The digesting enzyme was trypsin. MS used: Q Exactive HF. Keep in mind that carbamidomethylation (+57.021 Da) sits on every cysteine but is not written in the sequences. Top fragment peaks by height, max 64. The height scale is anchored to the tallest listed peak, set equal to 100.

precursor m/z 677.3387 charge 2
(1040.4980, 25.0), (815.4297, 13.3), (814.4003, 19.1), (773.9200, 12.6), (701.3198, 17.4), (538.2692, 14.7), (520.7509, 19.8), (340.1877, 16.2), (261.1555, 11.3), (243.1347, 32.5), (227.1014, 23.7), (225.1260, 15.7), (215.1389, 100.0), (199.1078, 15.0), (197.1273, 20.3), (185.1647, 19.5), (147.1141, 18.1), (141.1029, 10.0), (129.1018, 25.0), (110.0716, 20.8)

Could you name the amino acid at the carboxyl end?
It is lysine (K).

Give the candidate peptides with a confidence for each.
EIAPELYNYNK
How sure: confident

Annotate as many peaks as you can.
129.10 = y1-18; 147.11 = y1; 199.11 = internal-PE-28; 215.14 = a2; 225.13 = b2-18; 227.10 = internal-PE; 243.13 = b2; 261.16 = y2; 340.19 = internal-PEL; 520.75 = y8^2+; 538.27 = y4; 701.32 = y5; 814.40 = y6; 1040.50 = y8

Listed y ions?
y1, y2, y4, y5, y6 and y8.

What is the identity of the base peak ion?
It is a2 at m/z 215.1389: the first 2 residues (EI), charge 1+, minus CO.

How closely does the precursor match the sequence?
The expected m/z is 677.3379, making the error +1.2 ppm.